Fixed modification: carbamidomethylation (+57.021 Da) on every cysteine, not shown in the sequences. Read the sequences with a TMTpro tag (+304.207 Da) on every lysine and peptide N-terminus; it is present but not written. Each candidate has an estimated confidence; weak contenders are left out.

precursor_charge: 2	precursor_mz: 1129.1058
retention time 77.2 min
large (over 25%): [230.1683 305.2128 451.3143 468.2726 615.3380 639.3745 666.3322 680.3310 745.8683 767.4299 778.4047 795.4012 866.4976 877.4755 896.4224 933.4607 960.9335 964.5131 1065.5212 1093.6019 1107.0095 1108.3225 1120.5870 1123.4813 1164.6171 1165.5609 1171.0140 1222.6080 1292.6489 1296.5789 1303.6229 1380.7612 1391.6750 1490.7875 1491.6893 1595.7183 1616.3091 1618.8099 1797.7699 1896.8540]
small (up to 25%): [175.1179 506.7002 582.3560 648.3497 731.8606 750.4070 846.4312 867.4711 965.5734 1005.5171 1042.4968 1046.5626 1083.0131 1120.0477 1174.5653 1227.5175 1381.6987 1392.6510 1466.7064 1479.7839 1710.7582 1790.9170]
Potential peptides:
- YFYVSAEQVVQGMK: 99%
PTMs: only the fixed ones; Theoretical neutral mass: 2256.2110 Da; Precursor mass error: -6.2 ppm; Share of listed intensity explained: 33%; Bonds covered: 11 of 13; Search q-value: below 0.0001; Organism: Homo sapiens; Residues whose order the peaks leave open: A6-Q8
Explained peaks: cleaved tag 305.21; y1 451.31; b1 468.27; y2 582.36; b2 615.34; y3 639.37; a3 750.41; y4 767.43; b3 778.40; y5 866.50; b4 877.48; b5 964.51; y6 965.57; precursor-NH3++ 1120.59; b8 1292.65; y10 1380.76; y11 1479.78; b10 1490.79; b11 1618.81

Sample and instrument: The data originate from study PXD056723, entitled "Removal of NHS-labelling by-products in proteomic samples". Organisms in this study: Homo sapiens and Bos taurus. Recorded for this sample: strain: Expi293; material: cell line tryptic peptides; treatment: Tris quench. Digestion protease: trypsin. The measurements used Orbitrap Ascend as the mass spectrometer and HCD for fragmentation.